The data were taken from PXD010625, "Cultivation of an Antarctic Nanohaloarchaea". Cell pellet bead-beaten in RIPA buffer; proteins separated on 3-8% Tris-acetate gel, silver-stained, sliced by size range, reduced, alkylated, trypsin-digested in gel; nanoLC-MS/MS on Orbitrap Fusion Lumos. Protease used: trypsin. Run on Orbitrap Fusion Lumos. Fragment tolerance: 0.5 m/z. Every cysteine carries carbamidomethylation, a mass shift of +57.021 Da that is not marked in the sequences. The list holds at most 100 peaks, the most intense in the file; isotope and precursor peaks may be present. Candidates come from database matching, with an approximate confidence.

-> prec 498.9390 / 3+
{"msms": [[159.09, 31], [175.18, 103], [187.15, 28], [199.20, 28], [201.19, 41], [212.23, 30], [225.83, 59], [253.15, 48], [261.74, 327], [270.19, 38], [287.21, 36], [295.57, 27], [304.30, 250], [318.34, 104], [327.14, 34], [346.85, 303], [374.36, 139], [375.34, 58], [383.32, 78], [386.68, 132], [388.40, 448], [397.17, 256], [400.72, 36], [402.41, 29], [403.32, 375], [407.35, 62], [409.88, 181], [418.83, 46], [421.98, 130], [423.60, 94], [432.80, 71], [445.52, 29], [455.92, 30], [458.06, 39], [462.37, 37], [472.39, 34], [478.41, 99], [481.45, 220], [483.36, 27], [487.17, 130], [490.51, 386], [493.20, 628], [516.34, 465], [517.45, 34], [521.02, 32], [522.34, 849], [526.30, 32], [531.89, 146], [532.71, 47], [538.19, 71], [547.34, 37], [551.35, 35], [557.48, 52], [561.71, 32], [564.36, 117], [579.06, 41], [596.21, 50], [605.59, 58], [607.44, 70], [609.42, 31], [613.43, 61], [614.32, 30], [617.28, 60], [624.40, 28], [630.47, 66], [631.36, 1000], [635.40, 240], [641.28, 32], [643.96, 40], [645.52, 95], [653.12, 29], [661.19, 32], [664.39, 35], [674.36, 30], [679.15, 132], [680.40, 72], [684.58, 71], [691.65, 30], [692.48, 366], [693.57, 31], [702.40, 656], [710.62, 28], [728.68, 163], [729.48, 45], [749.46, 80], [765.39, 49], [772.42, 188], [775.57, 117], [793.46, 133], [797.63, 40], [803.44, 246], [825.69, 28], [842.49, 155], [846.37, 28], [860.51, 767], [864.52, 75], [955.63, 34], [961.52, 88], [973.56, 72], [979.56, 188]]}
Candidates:
1. IRHDIGTADLVER: confident
Modifications: none | Theoretical neutral mass: 1493.7950 Da | Matched intensity: 71% | Precursor neutral mass: 1493.795 Da | Residues whose order the peaks leave open: I1-R2
What each peak is:
y1 175.18
b4²⁺ 261.74
b2 270.19
y2-NH3 287.21
y2 304.30
b5²⁺ 318.34
b6²⁺ 346.85
b7-H2O²⁺ 388.40
b7²⁺ 397.17
y7²⁺ 402.41
y3 403.32
b3 407.35
y8-H2O²⁺ 421.98
b8²⁺ 432.80
y9-H2O²⁺ 478.41
b9-H2O²⁺ 481.45
y9²⁺ 487.17
b9²⁺ 490.51
precursor-H2O³⁺ 493.20
y4 516.34
y4 isotope 517.45
b4 522.34
y5 631.36
b5 635.40
b6 692.48
b6 isotope 693.57
y6 702.40
b7 793.46
y7 803.44
y8-H2O 842.49
y8 860.51
b8 864.52
b9-H2O 961.52
y9 973.56
b9 979.56